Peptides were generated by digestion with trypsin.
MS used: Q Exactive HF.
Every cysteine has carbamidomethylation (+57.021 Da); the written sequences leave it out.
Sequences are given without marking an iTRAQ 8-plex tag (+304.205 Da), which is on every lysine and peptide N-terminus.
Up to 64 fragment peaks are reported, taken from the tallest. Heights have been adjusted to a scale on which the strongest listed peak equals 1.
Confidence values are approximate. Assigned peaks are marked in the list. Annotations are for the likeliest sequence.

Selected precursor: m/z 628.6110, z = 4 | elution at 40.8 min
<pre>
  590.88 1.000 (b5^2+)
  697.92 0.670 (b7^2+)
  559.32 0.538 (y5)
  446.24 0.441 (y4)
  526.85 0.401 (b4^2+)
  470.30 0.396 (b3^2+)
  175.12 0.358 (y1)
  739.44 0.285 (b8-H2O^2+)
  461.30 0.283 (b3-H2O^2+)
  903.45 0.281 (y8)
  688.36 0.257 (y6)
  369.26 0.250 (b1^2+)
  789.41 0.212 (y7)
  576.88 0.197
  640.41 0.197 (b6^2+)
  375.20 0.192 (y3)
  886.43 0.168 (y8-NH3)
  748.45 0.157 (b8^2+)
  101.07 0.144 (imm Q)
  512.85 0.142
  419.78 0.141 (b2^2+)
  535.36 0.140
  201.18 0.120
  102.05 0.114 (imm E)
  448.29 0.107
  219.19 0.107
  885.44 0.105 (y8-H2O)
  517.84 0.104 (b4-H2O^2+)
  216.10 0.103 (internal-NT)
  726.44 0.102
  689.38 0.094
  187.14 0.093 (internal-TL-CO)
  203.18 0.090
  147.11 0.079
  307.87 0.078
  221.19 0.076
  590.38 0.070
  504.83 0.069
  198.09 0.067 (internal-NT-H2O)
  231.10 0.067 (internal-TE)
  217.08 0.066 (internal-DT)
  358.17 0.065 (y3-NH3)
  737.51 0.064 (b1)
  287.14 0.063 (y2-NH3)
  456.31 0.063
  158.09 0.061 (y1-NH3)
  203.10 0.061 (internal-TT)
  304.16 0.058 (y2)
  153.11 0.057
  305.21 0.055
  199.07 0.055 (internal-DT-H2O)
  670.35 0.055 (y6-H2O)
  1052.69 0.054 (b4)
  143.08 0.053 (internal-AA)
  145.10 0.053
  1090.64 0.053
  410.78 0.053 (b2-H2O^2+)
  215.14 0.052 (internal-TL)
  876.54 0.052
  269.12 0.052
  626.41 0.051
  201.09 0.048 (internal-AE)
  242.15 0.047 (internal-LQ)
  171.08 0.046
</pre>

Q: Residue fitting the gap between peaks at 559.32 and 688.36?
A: The match is glutamate (E): gap 129.04, residue mass 129.04.

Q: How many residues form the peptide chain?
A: Number of residues: 17.

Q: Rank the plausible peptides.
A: KTTLQVDTLNTELAAER [99%]

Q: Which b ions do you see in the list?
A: b1, b2, b3, b4, b5, b6, b7 and b8.

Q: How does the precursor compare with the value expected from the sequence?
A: Compared with the calculated m/z (628.6114), the error amounts to -0.7 ppm.

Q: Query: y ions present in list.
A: y1, y2, y3, y4, y5, y6, y7 and y8.